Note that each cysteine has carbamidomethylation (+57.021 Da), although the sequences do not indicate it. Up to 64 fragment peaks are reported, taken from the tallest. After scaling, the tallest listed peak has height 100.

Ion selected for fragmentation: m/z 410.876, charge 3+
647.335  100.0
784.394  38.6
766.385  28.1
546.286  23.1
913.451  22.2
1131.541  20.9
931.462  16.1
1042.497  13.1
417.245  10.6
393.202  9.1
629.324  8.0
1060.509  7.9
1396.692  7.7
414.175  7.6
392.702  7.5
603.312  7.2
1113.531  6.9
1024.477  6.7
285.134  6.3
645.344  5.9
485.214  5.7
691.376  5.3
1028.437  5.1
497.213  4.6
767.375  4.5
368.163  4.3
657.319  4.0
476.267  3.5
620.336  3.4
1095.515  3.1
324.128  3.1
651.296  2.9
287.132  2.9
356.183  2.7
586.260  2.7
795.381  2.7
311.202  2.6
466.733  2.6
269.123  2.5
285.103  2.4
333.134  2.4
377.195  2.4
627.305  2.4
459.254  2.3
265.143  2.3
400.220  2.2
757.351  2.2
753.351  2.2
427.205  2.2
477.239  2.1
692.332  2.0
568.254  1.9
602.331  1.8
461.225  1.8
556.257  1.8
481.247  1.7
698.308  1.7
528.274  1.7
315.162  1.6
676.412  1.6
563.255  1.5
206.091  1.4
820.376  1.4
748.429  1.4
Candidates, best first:
1) VAEFHTELER | 99%
Modifications: none
Molecular formula: C54H83N15O18
Bond coverage: 7 of 9
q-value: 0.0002
From protein: 26S proteasome non-ATPase regulatory subunit 8 (Psmd8, Q9CX56)
Protein positions: 208-217
Taxon: Mus musculus
Fragment assignments: 285.134 [internal FH] | 287.132 [y2-NH3] | 392.702 [y6^2] | 400.220 [y3-NH3] | 414.175 [internal EFH] | 417.245 [y3] | 485.214 [internal AEFH] | 528.274 [y4-H2O] | 546.286 [y4] | 629.324 [y5-H2O] | 647.335 [y5] | 766.385 [y6-H2O] | 784.394 [y6] | 913.451 [y7-H2O] | 931.462 [y7] | 1042.497 [y8-H2O] | 1060.509 [y8] | 1113.531 [y9-H2O] | 1131.541 [y9]

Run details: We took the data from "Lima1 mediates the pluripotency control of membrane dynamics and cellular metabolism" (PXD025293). The material is from Mus musculus. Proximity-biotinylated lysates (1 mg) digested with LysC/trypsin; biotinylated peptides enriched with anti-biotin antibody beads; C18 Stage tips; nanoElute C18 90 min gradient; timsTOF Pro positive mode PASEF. Sample details: treatment: proximity-dependent biotinylation of Lima1 interactors; extract: anti-biotin antibody enrichment of biotinylated peptides. Proteins were digested with trypsin. MS instrument: timsTOF Pro. Peaks come from MaxQuant's processed lists, in which most multiply charged fragments are given as 1+.